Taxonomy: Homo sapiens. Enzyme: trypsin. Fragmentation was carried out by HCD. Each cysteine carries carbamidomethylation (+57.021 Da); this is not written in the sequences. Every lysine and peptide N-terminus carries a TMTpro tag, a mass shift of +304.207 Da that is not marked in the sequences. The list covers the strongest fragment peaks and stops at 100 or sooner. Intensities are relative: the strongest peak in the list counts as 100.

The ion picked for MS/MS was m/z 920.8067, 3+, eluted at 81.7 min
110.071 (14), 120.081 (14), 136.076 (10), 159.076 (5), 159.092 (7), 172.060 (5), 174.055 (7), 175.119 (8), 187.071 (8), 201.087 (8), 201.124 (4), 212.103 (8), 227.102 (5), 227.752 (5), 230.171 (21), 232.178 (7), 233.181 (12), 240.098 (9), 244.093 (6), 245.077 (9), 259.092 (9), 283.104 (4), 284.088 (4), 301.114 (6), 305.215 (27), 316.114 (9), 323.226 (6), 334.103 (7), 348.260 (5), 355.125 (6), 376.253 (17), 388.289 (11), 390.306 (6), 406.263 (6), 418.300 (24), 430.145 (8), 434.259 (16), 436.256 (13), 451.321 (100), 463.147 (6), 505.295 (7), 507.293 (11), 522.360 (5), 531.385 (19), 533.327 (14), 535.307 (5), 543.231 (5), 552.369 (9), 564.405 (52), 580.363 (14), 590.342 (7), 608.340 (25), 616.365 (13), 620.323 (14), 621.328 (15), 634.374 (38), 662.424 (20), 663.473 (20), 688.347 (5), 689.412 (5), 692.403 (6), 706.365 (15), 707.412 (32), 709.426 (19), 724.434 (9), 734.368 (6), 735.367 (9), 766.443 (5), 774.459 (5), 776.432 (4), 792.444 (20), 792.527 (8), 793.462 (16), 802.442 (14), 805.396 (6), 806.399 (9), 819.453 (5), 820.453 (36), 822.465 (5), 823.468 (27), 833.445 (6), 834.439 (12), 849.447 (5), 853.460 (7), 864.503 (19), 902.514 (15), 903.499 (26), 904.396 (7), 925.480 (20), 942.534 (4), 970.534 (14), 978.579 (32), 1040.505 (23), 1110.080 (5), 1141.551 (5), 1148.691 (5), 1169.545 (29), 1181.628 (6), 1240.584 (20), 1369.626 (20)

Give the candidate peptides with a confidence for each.
MATVW(diox)DEAEQDGIGEEVLK
Est. probability: 90%

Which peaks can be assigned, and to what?
imm. W 159.09
internal-QDG 301.11
whole tag 305.22
internal-DEA 316.11
b1 436.26
y1 451.32
internal-W(diox)DE 463.15
b2 507.29
y2 564.41
b3 608.34
y3 663.47
b4 707.41
b5 925.48
y6 978.58
b6 1040.51
a7 1141.55
y8 1148.69
b7 1169.55
b8 1240.58
b9 1369.63

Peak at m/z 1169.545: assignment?
It is b7 at m/z 1169.545: the first 7 residues (MATVWDE), charge 1+.

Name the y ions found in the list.
y1, y2, y3, y6 and y8.